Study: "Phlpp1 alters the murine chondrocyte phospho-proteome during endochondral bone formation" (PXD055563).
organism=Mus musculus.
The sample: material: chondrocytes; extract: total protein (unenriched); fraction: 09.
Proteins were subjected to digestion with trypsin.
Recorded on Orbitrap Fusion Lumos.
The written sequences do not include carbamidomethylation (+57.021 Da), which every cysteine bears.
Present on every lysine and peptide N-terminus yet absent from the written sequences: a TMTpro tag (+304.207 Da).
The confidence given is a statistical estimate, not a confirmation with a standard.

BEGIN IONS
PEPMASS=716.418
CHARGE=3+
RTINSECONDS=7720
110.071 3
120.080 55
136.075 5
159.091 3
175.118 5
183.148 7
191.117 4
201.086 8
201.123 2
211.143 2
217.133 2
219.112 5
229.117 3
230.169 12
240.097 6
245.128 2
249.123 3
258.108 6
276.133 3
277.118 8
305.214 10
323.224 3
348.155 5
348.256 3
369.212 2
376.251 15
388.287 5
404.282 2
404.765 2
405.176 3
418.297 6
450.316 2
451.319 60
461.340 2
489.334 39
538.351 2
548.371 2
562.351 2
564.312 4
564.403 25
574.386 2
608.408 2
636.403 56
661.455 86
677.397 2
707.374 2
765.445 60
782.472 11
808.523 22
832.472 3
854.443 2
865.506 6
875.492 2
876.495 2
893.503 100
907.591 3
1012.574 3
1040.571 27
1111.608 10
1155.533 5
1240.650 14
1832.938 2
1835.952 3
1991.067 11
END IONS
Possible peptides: {"ALFEQFAEVFPLK": "99%"}
Modifications: only the fixed ones
Formula: C92[13C]14H161N17[15N]4O25
Intensity explained: 87%
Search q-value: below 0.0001
Organism: Mus musculus
Residues the ladder does not order: none
Ion assignments: [(893.50, "b5"), (661.46, "y3"), (451.32, "y1"), (765.45, "b4"), (636.40, "b3"), (120.08, "F immonium"), (489.33, "b2"), (1040.57, "b6"), (564.40, "y2"), (808.52, "y4"), (376.25, "b1"), (1240.65, "b8"), (305.21, "cleaved tag"), (1111.61, "b7"), (201.09, "internal AE"), (277.12, "internal FE"), (183.15, "internal PL-CO"), (258.11, "internal EQ"), (240.10, "internal EQ-H2O"), (865.51, "a5"), (219.11, "internal FA"), (348.16, "internal FAE"), (191.12, "internal FA-CO"), (1012.57, "a6"), (405.18, "internal FEQ"), (229.12, "internal EV"), (907.59, "y5"), (348.26, "a1"), (249.12, "internal FE-CO"), (276.13, "internal QF"), (201.12, "internal EV-CO"), (211.14, "internal PL"), (461.34, "a2"), (217.13, "internal FP-CO"), (876.50, "b5-H2O iso1"), (875.49, "b5-H2O"), (404.77, "y4^2"), (608.41, "a3"), (245.13, "internal FP")]